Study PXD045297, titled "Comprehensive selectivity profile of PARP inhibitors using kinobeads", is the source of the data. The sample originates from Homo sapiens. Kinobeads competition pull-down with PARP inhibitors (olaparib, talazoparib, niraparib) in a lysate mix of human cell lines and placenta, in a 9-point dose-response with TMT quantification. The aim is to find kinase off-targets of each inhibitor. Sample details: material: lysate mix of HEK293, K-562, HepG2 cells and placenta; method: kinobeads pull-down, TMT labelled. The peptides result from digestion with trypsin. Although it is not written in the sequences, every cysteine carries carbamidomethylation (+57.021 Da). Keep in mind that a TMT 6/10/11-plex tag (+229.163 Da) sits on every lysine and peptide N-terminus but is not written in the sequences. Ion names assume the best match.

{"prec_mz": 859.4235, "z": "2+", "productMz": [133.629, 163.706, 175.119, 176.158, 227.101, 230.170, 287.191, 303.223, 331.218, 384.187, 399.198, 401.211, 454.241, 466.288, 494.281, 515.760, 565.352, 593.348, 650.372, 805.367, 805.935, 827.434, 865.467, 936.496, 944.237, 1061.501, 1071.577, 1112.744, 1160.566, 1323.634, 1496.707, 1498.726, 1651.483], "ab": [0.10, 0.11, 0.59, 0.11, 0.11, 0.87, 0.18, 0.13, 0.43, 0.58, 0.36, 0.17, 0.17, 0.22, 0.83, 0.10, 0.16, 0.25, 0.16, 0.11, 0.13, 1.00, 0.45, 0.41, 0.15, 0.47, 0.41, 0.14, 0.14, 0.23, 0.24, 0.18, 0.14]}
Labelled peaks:
y1 +R: 175.119
y3 +PE: 401.211
b1 +T: 331.218
b2 +Y: 494.281
b3 +V: 593.348
b4 +G: 650.372
b6 +TN: 865.467
b7 +A: 936.496
y3-NH3: 384.187
y4-H2O: 454.241
y10-CH4SO: 1061.501
y11-CH4SO: 1160.566
y12-CH4SO: 1323.634
a1: 303.223
a2: 466.288
a3: 565.352
int. PE: 227.101
tag ion: 230.170
Sequences that fit: {"TYVGTNAYM[Oxidation]APER": 0.99}
Modifications: oxidation on M9
Formula: C72[13C]4H117N18[15N]O24S
Mass error: -1.1 ppm
Matched intensity: 65%
Cleavages seen: 8 of 12
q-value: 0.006
Measured neutral mass: 1716.832 Da